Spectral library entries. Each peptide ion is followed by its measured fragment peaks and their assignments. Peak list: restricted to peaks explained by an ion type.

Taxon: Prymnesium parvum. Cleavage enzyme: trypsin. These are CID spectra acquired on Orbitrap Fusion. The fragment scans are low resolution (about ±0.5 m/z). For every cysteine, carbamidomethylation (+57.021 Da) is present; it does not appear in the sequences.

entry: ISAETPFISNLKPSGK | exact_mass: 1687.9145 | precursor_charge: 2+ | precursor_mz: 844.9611
mz;I;assignment
371.17;115;y4-NH3
388.23;497;y4
389.20;177;y4 13C
474.17;78;a5
484.24;99;b5-H2O
502.27;99;b5
516.29;168;y5
644.95;66;y12²⁺
728.42;98;b7-H2O
743.44;88;y7
744.96;189;y14²⁺
813.45;92;y8-NH3
830.53;401;y8
831.43;154;y8 13C
836.42;569;p-H2O²⁺
859.49;116;b8
943.47;85;y9
1156.54;87;b11-NH3
1170.59;68;y11-NH3
1173.55;82;b11
1187.68;999;y11
1188.71;436;y11 13C
1288.81;108;y12
P(correct): 99%

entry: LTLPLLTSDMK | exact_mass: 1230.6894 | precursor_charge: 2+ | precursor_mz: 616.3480
mz;I;assignment
197.15;97;b2-H2O
215.16;64;b2
261.17;99;y2-NH3
278.20;62;y2
310.29;383;b3-H2O
425.24;276;b4
452.75;117;y8²⁺
480.19;53;y4
509.31;212;y9²⁺
581.15;107;y5
607.38;428;p-H2O²⁺
694.31;62;y6
904.50;999;y8
954.59;56;b9
1017.66;216;y9
1018.52;116;y9 13C
P(correct): 99%